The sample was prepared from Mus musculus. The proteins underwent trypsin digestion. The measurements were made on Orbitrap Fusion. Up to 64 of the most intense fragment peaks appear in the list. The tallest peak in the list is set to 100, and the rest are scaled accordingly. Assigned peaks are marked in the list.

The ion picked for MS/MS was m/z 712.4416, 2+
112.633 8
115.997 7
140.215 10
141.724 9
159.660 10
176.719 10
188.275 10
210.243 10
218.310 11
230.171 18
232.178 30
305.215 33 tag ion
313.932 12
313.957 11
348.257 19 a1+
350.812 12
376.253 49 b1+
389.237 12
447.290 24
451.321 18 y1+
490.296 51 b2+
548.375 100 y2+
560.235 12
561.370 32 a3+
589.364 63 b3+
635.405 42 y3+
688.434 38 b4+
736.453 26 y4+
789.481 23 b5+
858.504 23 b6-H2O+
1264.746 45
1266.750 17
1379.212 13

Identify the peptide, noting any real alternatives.
(+304.21)-ANVVTSPK(+304.21)
Chance of being right: 0.99

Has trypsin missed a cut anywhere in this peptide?
No missed sites.

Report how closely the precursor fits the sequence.
The theoretical m/z is 712.4419, which gives an error of -0.4 ppm.